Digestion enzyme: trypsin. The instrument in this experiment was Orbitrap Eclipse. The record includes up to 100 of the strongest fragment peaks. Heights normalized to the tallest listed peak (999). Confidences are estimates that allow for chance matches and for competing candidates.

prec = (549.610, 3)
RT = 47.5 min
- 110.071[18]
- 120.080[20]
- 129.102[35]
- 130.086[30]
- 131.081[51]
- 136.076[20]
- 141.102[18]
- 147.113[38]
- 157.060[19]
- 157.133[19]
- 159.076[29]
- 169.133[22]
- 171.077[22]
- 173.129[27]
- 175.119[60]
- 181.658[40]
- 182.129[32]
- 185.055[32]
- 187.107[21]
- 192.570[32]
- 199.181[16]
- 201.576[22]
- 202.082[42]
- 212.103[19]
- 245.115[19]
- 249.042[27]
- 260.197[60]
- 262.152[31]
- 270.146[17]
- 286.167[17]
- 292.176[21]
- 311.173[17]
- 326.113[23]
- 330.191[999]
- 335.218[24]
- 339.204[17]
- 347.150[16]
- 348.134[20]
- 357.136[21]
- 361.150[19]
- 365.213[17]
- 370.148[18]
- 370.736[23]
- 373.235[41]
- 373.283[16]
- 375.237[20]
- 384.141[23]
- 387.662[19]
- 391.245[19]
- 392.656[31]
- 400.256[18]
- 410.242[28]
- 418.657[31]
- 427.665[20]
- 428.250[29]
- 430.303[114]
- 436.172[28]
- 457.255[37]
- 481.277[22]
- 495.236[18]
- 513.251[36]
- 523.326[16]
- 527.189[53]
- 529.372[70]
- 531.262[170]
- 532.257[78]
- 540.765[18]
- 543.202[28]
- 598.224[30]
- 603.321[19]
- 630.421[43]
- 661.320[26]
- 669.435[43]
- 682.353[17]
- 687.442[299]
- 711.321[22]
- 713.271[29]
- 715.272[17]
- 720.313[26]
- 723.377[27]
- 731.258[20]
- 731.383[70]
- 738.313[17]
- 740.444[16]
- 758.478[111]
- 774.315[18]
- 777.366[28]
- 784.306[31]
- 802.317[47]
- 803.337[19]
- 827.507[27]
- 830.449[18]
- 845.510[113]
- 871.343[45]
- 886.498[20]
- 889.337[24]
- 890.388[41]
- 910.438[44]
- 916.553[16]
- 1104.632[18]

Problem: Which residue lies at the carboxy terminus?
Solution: Lysine, symbol K.

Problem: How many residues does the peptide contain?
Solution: 17 residues.

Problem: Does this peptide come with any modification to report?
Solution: Yes, it carries oxidation on M3.

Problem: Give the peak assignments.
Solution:
y1 +K: 147.113
y2 +I: 260.197
y3 +L: 373.283
y4 +G: 430.303
y5 +V: 529.372
y6 +T: 630.421
y7 +G: 687.442
y8 +A: 758.478
y9 +S: 845.510
y10 +A: 916.553
y12 +ST: 1104.632
y15^2 +M[+15.9949]GH: 723.377
b2 +SN: 202.082
b5 +M[+15.9949]GH: 543.202
b8 +STA: 802.317
b9 +S: 889.337
y1-18: 129.102
y1-17: 130.086
y7-18: 669.435
y7-18^2: 335.218
y8-18^2: 370.736
y9-18: 827.507
b2-17: 185.055
b7-18: 713.271
b7-18^2: 357.136
b8-18: 784.306
b8-18^2: 392.656
b9-18: 871.343
b9-18^2: 436.172
immonium H: 110.071

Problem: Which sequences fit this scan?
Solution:
#1 SNM[+15.9949]GHSTASAGTVGLIK | very high

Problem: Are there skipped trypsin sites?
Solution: Count: 0.

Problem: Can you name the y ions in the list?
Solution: y1, y2, y3, y4, y5, y6, y7, y8, y9, y10, y12 and y15.

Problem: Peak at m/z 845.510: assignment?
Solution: Ion: y9. m/z: 845.510. Corresponds to the last 9 residues (SAGTVGLIK), charge 1+.